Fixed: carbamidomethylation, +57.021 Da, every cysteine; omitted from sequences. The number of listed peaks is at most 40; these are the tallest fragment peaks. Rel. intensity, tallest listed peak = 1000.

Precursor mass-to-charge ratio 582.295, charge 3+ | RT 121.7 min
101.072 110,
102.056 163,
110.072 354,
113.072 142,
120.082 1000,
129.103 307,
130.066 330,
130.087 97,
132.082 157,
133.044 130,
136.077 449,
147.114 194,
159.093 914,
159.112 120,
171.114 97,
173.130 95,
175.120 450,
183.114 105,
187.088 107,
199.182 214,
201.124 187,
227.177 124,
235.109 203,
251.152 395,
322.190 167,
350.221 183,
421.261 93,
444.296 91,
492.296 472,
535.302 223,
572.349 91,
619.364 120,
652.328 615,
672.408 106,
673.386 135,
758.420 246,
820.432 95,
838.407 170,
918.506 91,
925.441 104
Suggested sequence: LHVANLGDSWCGLFR
Assignment confidence: high, 99%
Other contenders: none found
Chemical formula: C78H117N23O21S | Calculated mass: 1743.8515 Da | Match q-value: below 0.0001 | Protein: Protein phosphatase (PTC7, A0A1D8PL06) | Protein positions: 195-209 | Protein's organism: Candida albicans | Observed mass: 1743.863 Da
What each peak is:
101.072 110 none,
102.056 163 none,
110.072 354 immonium H,
113.072 142 none,
120.082 1000 immonium F,
129.103 307 none,
130.066 330 none,
130.087 97 none,
132.082 157 none,
133.044 130 immonium C(cam),
136.077 449 none,
147.114 194 none,
159.093 914 immonium W,
159.112 120 none,
171.114 97 int. VA,
173.130 95 none,
175.120 450 y1,
183.114 105 none,
187.088 107 none,
199.182 214 none,
201.124 187 none,
227.177 124 none,
235.109 203 none,
251.152 395 b2,
322.190 167 y2,
350.221 183 b3,
421.261 93 b4,
444.296 91 none,
492.296 472 y4,
535.302 223 b5,
572.349 91 none,
619.364 120 none,
652.328 615 y5,
672.408 106 none,
673.386 135 none,
758.420 246 none,
820.432 95 b8,
838.407 170 y6,
918.506 91 none,
925.441 104 y7

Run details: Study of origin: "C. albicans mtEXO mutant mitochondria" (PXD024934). In terms of species, the sample is from Candida albicans. Conditions of this sample: material: isolated mitochondria; extract: FASP trypsin digest. Enzyme: trypsin. The measurements used LTQ Orbitrap Elite as the mass spectrometer and HCD for fragmentation.